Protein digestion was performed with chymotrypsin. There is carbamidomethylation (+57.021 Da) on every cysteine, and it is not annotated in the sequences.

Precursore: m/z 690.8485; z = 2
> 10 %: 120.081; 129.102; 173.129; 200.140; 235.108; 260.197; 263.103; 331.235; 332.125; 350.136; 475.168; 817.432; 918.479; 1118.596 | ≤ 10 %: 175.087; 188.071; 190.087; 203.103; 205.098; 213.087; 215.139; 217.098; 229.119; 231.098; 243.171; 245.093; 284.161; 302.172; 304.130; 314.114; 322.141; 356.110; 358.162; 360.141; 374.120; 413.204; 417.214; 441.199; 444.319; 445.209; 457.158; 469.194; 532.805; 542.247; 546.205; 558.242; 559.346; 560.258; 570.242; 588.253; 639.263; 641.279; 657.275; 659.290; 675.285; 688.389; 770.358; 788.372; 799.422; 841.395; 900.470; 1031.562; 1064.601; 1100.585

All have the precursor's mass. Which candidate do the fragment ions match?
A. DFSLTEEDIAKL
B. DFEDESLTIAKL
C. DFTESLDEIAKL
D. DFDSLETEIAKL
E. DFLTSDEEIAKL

DFSLTEEDIAKL, listed as A.

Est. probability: 99%
Labelled peaks: {"120.081": "immonium F", "200.140": "int AK", "203.103": "int TE-CO", "213.087": "int TE-H2O", "215.139": "int LT", "229.119": "int DI", "231.098": "int TE", "235.108": "a2", "243.171": "y2-NH3", "245.093": "b2-H2O", "260.197": "y2", "263.103": "b2", "284.161": "int SLT-H2O", "302.172": "int SLT", "322.141": "a3", "331.235": "y3", "332.125": "b3-H2O", "350.136": "b3", "356.110": "int EED-H2O", "358.162": "int EDI", "360.141": "int TEE", "374.120": "int EED", "444.319": "y4", "445.209": "b4-H2O", "475.168": "int TEED", "559.346": "y5", "688.389": "y6", "799.422": "y7-H2O", "817.432": "y7", "900.470": "y8-H2O", "918.479": "y8", "1031.562": "y9", "1100.585": "y10-H2O", "1118.596": "y10"}